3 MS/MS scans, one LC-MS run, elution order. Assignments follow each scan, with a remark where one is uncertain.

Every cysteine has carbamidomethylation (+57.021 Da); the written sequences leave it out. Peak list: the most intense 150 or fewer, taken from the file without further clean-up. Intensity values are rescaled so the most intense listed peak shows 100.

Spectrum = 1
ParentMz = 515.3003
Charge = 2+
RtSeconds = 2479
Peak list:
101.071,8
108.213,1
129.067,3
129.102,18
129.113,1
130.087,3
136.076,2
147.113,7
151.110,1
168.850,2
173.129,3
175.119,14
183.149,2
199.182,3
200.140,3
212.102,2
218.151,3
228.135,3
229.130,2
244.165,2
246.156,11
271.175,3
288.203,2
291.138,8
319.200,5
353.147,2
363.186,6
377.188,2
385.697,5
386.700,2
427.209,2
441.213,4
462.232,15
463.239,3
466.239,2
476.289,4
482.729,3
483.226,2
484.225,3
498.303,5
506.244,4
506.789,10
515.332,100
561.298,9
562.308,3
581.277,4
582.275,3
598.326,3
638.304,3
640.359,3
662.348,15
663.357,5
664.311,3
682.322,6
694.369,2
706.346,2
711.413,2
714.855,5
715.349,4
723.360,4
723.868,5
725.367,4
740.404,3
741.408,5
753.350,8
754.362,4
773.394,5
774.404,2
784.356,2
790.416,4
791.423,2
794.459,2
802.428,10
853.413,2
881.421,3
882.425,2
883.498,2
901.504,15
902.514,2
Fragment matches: y1-H2O at 129.102; y9 at 901.504; p-NH3^2 at 506.789; y8 at 802.428; y1 at 147.113; y3 at 319.200; y2 at 218.151; y1-NH3 at 130.087; b6 at 598.326; y2-H2O at 200.140; b7-NH3 at 694.369; b9 at 883.498; b7 at 711.413; b8-H2O at 794.459; y9 M+1 at 902.514
Peptide: KVD[Dehydrated]ATTITAK
Confidence in the match: 30%
Other possibilities: KVDATT[Dehydrated]ITAK (prob. 25%); KVDAT[Dehydrated]TITAK (prob. 25%)
Same sequence; the site is what is uncertain.
Protein's organism: Saccharomyces cerevisiae

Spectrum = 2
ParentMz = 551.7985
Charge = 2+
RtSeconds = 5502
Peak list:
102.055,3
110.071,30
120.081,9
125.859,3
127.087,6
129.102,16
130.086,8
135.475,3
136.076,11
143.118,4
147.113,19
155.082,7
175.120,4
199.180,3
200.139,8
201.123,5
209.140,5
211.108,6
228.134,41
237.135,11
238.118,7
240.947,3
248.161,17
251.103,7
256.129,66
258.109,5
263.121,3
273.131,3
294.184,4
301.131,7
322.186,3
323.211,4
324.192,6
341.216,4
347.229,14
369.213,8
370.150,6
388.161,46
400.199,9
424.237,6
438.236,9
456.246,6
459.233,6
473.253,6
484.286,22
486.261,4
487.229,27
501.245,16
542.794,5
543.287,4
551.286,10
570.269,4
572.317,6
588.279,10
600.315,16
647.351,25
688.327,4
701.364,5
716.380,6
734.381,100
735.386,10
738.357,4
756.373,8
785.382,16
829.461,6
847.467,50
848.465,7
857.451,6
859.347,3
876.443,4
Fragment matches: y6 at 734.381; b2 at 256.129; y7 at 847.467; int(SYH) at 388.161; a2 at 228.134; immonium H at 110.071; int(SYHV) at 487.229; y5 at 647.351; y4 at 484.286; y1 at 147.113; y2 at 248.161; int(LSYH) at 501.245; y1-H2O at 129.102; y3 at 347.229; int(HV) at 237.135; immonium Y at 136.076; y6 M+1 at 735.386; int(YHV) at 400.199; b4-H2O at 438.236; b6 at 756.373; b3 at 369.213; y1-NH3 at 130.086; b2-H2O at 238.118; y7 M+1 at 848.465; int(SY) at 251.103; int(YH) at 301.131; y7-H2O at 829.461; y7^2 at 424.237; b4 at 456.246; int(SYH-H2O) at 370.150; p-H2O^2 at 542.794; int(HV-CO) at 209.140; int(LS) at 201.123; a3 at 341.216; p-NH3^2 at 543.287; b6-H2O at 738.357
Peptide: [Formyl]-NLLSYHVTK
Confidence in the match: 85%
Protein's organism: Saccharomyces cerevisiae
Order not fixed by the main ion series: N1-L2

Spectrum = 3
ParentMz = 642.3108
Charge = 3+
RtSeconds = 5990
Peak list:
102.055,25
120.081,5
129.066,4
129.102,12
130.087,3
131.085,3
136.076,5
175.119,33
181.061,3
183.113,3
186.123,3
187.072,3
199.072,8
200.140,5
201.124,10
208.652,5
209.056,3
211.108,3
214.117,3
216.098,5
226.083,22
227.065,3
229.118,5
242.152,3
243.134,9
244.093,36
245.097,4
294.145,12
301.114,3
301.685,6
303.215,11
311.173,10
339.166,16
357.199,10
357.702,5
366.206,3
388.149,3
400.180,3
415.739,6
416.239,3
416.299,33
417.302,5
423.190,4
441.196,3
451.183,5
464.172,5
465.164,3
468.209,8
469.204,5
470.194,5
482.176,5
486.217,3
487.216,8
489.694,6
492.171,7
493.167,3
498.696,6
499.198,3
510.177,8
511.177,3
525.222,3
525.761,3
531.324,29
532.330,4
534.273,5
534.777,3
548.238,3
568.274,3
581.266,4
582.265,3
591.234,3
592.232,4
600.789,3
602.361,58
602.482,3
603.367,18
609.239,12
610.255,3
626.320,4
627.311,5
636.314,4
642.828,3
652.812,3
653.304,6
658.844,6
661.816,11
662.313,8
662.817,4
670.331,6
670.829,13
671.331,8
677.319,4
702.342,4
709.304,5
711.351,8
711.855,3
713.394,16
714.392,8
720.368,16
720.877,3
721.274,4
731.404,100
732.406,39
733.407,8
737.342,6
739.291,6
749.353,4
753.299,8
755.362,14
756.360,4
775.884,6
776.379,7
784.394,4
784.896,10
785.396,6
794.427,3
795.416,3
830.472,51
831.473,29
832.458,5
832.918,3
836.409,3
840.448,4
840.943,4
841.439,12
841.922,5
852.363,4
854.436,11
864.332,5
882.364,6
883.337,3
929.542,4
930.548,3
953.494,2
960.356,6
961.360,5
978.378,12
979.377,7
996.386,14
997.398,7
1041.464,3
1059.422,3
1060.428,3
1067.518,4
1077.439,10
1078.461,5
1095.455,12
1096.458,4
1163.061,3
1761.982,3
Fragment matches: y6 at 731.404; y5 at 602.361; y7 at 830.472; y6 M+1 at 732.406; b2 at 244.093; y3 at 416.299; y1 at 175.119; y7 M+1 at 831.473; y4 at 531.324; a1 at 102.055; b2-H2O at 226.083; y5 M+1 at 603.367; y6-H2O at 713.394; b3-H2O at 339.166; b9 at 996.386; y12^2 at 670.829; b9-H2O at 978.378; b10 at 1095.455; y2 at 303.215; y12-H2O^2 at 661.816; b10-H2O at 1077.439; y6-H2O^2 at 357.199; int(EV-CO) at 201.124; int(LE) at 243.134; y12-H2O^2 M+1 at 662.313; y6 M+2 at 733.407; y6-H2O M+1 at 714.392; y13-H2O^2 at 711.351; b4-H2O at 468.209; y12^2 M+1 at 671.331; b9-H2O M+1 at 979.377; b9 M+1 at 997.398; y7^2 at 415.739; y5^2 at 301.685; int(EV) at 229.118; y3 M+1 at 417.302; a2 at 216.098; y3^2 at 208.652; b8-H2O at 864.332; y3-NH3^2 at 200.140; y11^2 at 627.311; y6-H2O^2 M+1 at 357.702; y12-H2O^2 M+2 at 662.817; y4 M+1 at 532.330; y8 at 929.542; b2 M+1 at 245.097; b10 M+1 at 1096.458; p-H2O^3 at 636.314; y7^2 M+1 at 416.239; y13-H2O^2 M+1 at 711.855; b4 at 486.217; b2-NH3 at 227.065; int(AD) at 187.072; y8 M+1 at 930.548; y6^2 at 366.206; int(NV-CO) at 186.123; int(EV-H2O) at 211.108; int(NV) at 214.117
Peptide: ENLEVSGENVVEADLKR and an aluminium ion in place of three protons (+23.958 Da), position not fixed by the fragments
Confidence in the match: 90%
Protein's organism: Saccharomyces cerevisiae

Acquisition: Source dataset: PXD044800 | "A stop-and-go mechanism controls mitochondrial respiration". The sample material stems from Saccharomyces cerevisiae. The digestion used trypsin. The measurements were made on Orbitrap Exploris 480.